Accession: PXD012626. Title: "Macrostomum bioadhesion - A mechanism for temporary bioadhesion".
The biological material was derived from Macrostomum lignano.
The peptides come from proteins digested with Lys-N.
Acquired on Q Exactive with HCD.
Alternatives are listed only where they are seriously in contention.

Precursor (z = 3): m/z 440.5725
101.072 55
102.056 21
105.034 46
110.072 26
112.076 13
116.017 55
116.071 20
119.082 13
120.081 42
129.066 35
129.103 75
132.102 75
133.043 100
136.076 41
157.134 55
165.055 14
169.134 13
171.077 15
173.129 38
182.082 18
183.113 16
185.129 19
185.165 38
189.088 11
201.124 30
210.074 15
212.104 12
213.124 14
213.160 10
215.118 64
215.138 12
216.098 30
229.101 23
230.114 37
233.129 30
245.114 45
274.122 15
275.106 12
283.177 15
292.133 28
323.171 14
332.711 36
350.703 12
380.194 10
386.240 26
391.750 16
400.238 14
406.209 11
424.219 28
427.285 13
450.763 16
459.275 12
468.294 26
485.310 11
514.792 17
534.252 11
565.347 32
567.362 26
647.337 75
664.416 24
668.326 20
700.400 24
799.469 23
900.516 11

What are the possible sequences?
KKDISQVTQC(+57.02)L (confidence 99%)

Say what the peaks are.
101.072  immonium Q
129.103  b2^2+
132.102  y1
133.043  immonium C(cam)
274.122  y2-18
292.133  y2
350.703  b6^2+
400.238  b7^2+
450.763  b8^2+
485.310  b4
514.792  b9^2+
700.400  b6
799.469  b7
900.516  b8